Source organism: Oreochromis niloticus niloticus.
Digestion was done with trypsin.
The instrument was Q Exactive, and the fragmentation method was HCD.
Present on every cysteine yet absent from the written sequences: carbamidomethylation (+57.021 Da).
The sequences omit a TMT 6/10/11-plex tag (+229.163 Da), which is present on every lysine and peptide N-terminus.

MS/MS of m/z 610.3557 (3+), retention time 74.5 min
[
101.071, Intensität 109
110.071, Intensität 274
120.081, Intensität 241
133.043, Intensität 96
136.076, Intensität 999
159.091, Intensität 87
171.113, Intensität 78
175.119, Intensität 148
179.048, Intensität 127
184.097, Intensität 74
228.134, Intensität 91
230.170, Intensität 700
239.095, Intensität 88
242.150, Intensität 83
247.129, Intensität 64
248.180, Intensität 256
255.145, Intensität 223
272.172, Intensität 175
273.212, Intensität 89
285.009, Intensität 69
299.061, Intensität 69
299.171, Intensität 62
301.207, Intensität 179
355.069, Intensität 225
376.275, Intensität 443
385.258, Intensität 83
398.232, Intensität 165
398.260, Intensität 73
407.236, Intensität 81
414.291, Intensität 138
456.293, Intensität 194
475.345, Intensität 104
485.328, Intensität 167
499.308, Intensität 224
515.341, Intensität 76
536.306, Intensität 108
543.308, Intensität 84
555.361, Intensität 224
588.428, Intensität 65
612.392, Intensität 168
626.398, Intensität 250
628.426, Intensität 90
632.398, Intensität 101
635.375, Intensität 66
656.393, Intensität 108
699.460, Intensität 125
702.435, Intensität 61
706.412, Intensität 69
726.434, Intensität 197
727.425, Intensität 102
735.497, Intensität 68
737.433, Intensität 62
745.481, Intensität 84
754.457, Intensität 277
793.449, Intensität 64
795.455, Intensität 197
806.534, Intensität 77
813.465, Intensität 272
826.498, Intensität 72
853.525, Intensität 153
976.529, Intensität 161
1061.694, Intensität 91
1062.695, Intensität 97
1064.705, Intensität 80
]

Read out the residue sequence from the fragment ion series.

Converting the precursor at m/z 610.3557 (3+) to neutral mass gives 1828.045 Da.

y ions in order from the C-terminus, measured from water plus a proton (19.018):
y1 175.119: +156.101 = R
y2 272.172: +97.053 = P
y3 385.258: +113.086 = L/I
y4 456.293: +71.035 = A
y5 555.361: +99.068 = V
y6 626.398: +71.037 = A
y7 754.457: +128.059 = Q
y8 853.525: +99.068 = V
Delta (MH+ - last y): 975.53 = a stretch of undetermined residues

b series | from N-terminus | start H+ (1.007):
b2 398.260: +397.253 = a gap that fits A + P, after taking off the terminal +229.16 (order open)
b3 499.308: +101.048 = T
b4 612.392: +113.084 = L/I
b5 726.434: +114.042 = N
b6 813.465: +87.031 = S
b7 976.529: +163.064 = Y

These singly charged ions give only part of the sequence: (397.253 Da)TLNSYVQAVALPR. I and L are not distinguished.

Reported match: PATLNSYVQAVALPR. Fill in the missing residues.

The gap of 397.253 is (tmt)-PA, calculated 397.253.
The peptide's calculated mass is 1828.041 Da.

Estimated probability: 99%
Peak identities: {"imm. Q": 101.071, "imm. Y": 136.076, "int AV": 171.113, "y1": 175.119, "int LN": 228.134, "tag ion": 230.170, "int AVA": 242.150, "y2-17": 255.145, "y2": 272.172, "int VQA": 299.171, "y3": 385.258, "b2": 398.260, "y4": 456.293, "b3": 499.308, "y10-18^2+": 543.308, "y5": 555.361, "b4": 612.392, "y6": 626.398, "b5": 726.434, "y7-17": 737.433, "y7": 754.457, "b6-18": 795.455, "b6": 813.465, "y8": 853.525, "b7": 976.529}